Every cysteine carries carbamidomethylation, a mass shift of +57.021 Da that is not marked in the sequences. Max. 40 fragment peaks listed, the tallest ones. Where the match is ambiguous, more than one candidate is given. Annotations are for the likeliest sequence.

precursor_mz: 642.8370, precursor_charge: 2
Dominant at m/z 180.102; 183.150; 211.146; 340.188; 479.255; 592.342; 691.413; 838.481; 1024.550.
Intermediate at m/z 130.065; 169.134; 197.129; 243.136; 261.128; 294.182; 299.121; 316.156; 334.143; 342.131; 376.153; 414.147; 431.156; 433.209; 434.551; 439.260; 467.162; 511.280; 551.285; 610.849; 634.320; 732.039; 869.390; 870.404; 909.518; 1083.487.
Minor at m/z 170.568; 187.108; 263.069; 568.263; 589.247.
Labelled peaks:
294.182 → y2 +FK
479.255 → y4 +GQ
592.342 → y5 +L
691.413 → y6 +V
838.481 → y7 +F
909.518 → y8 +A
1024.550 → y9 +D
261.128 → b2 +LM[+15.9949]
376.153 → b3 +D
197.129 → b2-CH4SO
634.320 → precursor-NH3²⁺
263.069 → internal M[+15.9949]D
433.209 → internal DAFV
Likeliest peptide: LM[+15.9949]DAFVLGQFK (prob. 0.99)
Elemental formula: C60H93N13O16S | Intensity explained: 44% | Cleavages seen: 7 of 10 | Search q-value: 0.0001 | Protein match: 60 kDa SS-A/Ro ribonucleoprotein homolog (LOC113494479, A0A7E5VK22) | Organism: Trichoplusia ni

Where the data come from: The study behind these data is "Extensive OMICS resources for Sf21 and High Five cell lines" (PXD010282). Organisms in this study: Spodoptera frugiperda and Trichoplusia ni. Recorded for this sample: strain: High Five; material: cells; extract: tryptic peptides, high pH reversed-phase prefractionated; method: MaxQuant Andromeda peak list, HCD FTMS. Peptides were generated by digestion with trypsin. Peaks come from MaxQuant's processed lists, in which most multiply charged fragments are given as 1+.